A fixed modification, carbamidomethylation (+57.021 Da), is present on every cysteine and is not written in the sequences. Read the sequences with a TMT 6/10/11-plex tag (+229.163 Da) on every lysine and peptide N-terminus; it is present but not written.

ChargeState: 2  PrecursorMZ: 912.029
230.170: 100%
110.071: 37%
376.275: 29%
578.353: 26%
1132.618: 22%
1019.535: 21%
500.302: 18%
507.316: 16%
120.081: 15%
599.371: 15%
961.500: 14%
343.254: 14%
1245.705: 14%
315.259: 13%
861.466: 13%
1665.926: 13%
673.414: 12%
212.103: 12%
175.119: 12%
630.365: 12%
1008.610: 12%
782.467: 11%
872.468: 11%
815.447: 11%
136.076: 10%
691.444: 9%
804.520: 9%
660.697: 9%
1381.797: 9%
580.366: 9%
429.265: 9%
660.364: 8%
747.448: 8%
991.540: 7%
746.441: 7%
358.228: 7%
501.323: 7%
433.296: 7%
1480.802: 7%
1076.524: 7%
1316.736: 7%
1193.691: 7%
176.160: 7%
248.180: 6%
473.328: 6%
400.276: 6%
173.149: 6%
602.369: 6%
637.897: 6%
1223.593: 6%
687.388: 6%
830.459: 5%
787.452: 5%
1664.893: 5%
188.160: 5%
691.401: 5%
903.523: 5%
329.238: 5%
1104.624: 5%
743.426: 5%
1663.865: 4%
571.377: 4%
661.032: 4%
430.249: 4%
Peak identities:
376.275 → y1
507.316 → y2
578.353 → y3
804.520 → y5
1008.610 → y7
1193.691 → y9
1480.802 → y12
343.254 → b1
400.276 → b2
501.323 → b3
630.365 → b4
687.388 → b5
815.447 → b6
872.468 → b7
1019.535 → b8
1132.618 → b9
1245.705 → b10
1316.736 → b11
315.259 → a1
473.328 → a3
602.369 → a4
787.452 → a6
991.540 → a8
1104.624 → a9
120.081 → immonium F
230.170 → intact tag
Peptide candidates:
#1 IGTEGQGFLIAMK (0.99)
Calculated mass: 1822.0428 Da
Share of listed intensity explained: 54%
Cleavages seen: 12 of 12
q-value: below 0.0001
Organism: Mus musculus
Neutral mass: 1822.043 Da

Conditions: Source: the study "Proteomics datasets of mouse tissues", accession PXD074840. This sample is of Mus musculus origin. Experimental condition: strain: C57BL/6N; sex: male and female mixed in TMT set. Proteolysis was carried out with trypsin. Run on Orbitrap Exploris 240, fragmented with HCD.